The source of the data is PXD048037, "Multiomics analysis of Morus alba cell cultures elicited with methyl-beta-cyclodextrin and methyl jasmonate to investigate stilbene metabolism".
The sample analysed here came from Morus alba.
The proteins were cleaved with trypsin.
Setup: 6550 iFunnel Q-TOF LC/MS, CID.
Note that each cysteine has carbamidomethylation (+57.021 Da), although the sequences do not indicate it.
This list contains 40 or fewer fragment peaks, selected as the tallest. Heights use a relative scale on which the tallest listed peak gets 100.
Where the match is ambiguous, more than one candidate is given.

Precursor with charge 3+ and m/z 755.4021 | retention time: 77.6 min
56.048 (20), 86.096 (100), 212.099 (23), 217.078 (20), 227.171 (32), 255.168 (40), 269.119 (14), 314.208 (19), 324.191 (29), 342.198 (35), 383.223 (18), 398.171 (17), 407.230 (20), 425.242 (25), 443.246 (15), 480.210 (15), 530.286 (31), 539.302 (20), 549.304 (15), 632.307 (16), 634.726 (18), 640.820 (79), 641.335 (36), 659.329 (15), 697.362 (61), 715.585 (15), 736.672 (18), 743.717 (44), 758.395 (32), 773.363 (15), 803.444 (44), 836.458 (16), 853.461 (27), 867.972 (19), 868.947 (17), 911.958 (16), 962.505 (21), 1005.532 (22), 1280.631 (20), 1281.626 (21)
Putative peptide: (fo)-LISTSEVILPNSENTVGGHLR
ID confidence: fairly high
Chemical formula: C97H162N28O34 | Theoretical neutral mass: 2263.1808 Da | Precursor mass error: +1.6 ppm | Matched intensity: 65% | From protein: Stilbene synthase 4 (STS4, A0A1B2LQU7) | Protein positions: 247-267 | Neutral mass: 2263.184 Da
Ions assigned: 86.10 [imm(L/I)]; 640.82 [y12²⁺]; 697.36 [y13²⁺]; 803.44 [y15²⁺]; 255.17 [b2]; 342.20 [b3]; 227.17 [a2]; 758.40 [b7]; 530.29 [b5]; 324.19 [b3-H2O]; 853.46 [y8]; 425.24 [b4-H2O]; 1005.53 [y19²⁺]; 1281.63 [y12+i]; 539.30 [y5]; 1280.63 [y12]; 314.21 [a3]; 867.97 [y16²⁺]; 632.31 [y12-NH3²⁺]; 443.25 [b4]; 659.33 [b6]